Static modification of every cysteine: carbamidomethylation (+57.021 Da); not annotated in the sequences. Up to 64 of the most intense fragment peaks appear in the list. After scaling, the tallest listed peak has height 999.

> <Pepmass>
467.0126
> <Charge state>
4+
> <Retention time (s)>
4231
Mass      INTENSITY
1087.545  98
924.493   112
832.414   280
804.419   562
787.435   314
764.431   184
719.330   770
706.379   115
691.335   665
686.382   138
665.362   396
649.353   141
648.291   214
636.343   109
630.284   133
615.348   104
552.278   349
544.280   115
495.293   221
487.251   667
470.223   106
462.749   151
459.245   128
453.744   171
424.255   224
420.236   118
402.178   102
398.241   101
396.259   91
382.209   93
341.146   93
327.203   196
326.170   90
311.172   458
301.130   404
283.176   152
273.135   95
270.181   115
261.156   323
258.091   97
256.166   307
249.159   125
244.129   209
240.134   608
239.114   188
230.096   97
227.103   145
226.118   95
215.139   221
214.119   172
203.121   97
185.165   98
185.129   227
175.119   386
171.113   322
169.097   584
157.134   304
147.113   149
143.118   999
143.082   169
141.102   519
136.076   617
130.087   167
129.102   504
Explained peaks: y1 = 147.113; y2 = 261.156; y4 = 487.251; y4++ = 244.129; y5 = 615.348; y6 = 686.382; y7 = 787.435; y8 = 924.493; y8++ = 462.749; y9 = 1087.545; y9++ = 544.280; y11++ = 636.343; b2 = 171.113; y1-H2O = 129.102; y1-NH3 = 130.087; y4-NH3 = 470.223; y8-H2O++ = 453.744; a2 = 143.118; int. AAA = 214.119; int. PAA = 240.134; int. AAL = 256.166; int. PAAA = 311.172; int. AAAL = 327.203; int. PEN = 341.146; int. TAKP = 398.241; int. YHT = 402.178; int. PAAAL = 424.255; int. PAAALA = 495.293; Imm-Y = 136.076
Possible identities: {"GLPAAALAIYHTAKPENK": "99%"}
Mods: none | Calculated monoisotopic mass: 1864.0207 Da | Explained intensity: 48% | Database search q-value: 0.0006 | Protein: PTS system glucose-specific EIICBA component (ptsG, Q99X32) | Species: Staphylococcus aureus | Specificity: one end was not made by the enzyme | Residues whose order the peaks leave open: G1-L2, P3-L7, A8-I9, P15-E16

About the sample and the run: In terms of species, the sample is from Staphylococcus aureus. Sample details: strain: SA191REV (sequence type 239); material: cells; medium: LB. Digestion: trypsin. For these measurements the instrument was Q Exactive HF.